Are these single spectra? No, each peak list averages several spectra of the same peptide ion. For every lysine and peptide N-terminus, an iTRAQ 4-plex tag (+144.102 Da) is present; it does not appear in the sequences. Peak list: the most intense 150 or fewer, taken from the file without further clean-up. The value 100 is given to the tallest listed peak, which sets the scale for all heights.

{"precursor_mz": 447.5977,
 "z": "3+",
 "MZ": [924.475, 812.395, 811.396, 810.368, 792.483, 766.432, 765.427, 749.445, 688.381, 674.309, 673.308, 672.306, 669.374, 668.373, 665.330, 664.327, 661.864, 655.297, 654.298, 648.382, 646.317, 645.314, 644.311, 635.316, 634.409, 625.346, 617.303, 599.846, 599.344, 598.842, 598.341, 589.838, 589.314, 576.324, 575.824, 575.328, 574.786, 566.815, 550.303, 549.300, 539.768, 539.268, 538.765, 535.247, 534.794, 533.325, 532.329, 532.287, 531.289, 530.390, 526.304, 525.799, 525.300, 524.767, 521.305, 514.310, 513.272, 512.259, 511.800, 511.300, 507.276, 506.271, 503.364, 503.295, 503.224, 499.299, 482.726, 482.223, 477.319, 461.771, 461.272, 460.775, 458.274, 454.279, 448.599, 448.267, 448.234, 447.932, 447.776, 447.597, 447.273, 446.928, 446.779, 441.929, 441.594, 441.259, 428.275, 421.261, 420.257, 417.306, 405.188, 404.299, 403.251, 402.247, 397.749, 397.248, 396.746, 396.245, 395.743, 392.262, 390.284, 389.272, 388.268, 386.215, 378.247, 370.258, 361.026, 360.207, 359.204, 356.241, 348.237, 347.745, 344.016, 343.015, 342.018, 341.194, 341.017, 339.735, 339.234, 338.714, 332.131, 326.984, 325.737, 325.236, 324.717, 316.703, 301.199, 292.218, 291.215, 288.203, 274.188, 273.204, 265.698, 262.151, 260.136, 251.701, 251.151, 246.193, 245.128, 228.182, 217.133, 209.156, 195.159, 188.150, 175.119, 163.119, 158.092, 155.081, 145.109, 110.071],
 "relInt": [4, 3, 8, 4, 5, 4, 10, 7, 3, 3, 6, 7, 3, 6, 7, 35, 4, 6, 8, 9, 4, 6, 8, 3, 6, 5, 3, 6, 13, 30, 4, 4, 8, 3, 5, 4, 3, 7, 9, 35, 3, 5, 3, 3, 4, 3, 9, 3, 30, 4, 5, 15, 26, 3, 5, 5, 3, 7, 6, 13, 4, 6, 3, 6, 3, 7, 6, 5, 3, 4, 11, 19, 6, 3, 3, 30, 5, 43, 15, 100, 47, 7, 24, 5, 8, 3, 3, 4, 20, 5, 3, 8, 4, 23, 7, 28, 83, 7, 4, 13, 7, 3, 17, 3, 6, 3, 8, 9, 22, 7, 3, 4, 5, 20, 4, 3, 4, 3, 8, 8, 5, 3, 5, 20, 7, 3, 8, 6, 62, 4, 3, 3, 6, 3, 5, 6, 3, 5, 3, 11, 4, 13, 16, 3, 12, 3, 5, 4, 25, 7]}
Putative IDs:
1) KLFDEEK, probability 99%
Modifications: only the fixed ones
Monoisotopic mass: 1339.7713 Da
Share of listed intensity explained: 44%
Cleavages seen: 6 of 6
Species: Plasmodium falciparum
Residues the ladder does not order: none
Fragment ions: cleaved tag at 145.11 | b1^2 at 209.16 | b2^2 at 265.70 | y1-H2O at 273.20 | y1-NH3 at 274.19 | y1 at 291.22 | y1 13C at 292.22 | b3^2 at 339.23 | b3^2 13C at 339.74 | b4^2 at 396.75 | b4^2 13C at 397.25 | b4^2 13C2 at 397.75 | y2-H2O at 402.25 | y2-H2O 13C at 403.25 | b1 at 417.31 | y2 at 420.26 | y2 13C at 421.26 | parent-H2O^3 at 441.59 | parent-H2O^3 13C at 441.93 | parent^3 at 447.60 | parent^3 13C at 447.93 | parent^3 13C2 at 448.27 | parent^3 13C3 at 448.60 | b2 at 530.39 | y3-H2O at 531.29 | y3-H2O 13C at 532.29 | y3 at 549.30 | y3 13C at 550.30 | y4-H2O at 646.32 | y4 at 664.33 | y4 13C at 665.33 | b4 at 792.48 | y5 at 811.40 | y5 13C at 812.40 | y6 at 924.48

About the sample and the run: Organism: Plasmodium falciparum. Fragmented using HCD.